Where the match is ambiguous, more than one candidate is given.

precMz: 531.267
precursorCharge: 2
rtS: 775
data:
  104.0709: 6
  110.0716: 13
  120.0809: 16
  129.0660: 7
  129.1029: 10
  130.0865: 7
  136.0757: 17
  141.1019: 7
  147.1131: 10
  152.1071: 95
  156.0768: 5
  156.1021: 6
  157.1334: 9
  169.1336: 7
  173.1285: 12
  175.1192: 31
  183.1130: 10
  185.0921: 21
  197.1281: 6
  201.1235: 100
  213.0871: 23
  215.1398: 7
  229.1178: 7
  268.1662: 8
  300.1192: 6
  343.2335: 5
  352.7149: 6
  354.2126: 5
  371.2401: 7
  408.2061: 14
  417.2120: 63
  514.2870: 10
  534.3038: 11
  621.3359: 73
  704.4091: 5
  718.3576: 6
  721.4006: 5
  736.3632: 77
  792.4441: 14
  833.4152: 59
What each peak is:
175.1192	y1 +R
371.2401	y2 +K[Crotonyl]
534.3038	y3 +Y
621.3359	y4 +S
736.3632	y5 +D
833.4152	y6 +P
417.2120	y6^2
229.1178	b2 +DL
354.2126	y2-17
718.3576	y5-18
408.2061	y6-18^2
201.1235	a2
185.0921	int. PD-28
213.0871	int. PD
300.1192	int. PDS
136.0757	Y immonium
Proposed peptide: DLPDSYK[Crotonyl]R - confident, 99%
Modifications: crotonylation on K7
Formula: C47H72N12O16
Theoretical neutral mass: 1060.5189 Da
Explained intensity: 65%
Bonds covered: 6 of 7
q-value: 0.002
Taxon: Escherichia coli
Order taken from the database: D1-L2

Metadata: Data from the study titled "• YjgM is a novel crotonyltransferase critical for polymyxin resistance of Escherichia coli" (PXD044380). This one is from Escherichia coli. Sample details: material: whole-cell protein; genotype: wild type; extract: crotonyl-lysine peptide enrichment. The digest was prepared with trypsin. Mass spectrometer: Q Exactive. Fragmentation method: HCD.